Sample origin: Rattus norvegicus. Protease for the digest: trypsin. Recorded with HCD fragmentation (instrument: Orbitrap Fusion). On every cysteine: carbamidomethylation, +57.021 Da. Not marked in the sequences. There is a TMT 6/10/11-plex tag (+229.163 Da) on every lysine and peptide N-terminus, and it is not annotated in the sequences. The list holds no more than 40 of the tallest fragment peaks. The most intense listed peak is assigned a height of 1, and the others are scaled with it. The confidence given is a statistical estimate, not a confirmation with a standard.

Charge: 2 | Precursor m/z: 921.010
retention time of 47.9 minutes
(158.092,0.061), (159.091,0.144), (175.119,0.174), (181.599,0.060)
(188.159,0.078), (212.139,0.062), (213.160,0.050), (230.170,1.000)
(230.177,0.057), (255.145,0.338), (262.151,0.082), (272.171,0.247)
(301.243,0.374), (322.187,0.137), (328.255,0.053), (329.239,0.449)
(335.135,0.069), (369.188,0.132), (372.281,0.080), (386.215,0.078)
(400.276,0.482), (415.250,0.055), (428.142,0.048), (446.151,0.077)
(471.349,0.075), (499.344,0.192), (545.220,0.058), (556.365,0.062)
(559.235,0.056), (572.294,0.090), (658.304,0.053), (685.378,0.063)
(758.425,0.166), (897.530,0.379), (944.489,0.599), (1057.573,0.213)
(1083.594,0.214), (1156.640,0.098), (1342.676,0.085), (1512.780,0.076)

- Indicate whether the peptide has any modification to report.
  Modifications to report: none.

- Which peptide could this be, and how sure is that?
  VAVGSDADLVIWNPR - 99%

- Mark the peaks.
  158.092,y1-NH3
159.091,immonium W
175.119,y1
213.160,int LV
230.170,intact tag
255.145,y2-NH3
272.171,y2
301.243,a1
329.239,b1
369.188,y3-NH3
372.281,a2
386.215,y3
400.276,b2
471.349,a3
499.344,b3
556.365,b4
572.294,y4
685.378,y5
758.425,b6
897.530,y7
944.489,b8
1057.573,b9
1083.594,y9
1156.640,b10
1342.676,y12
1512.780,y14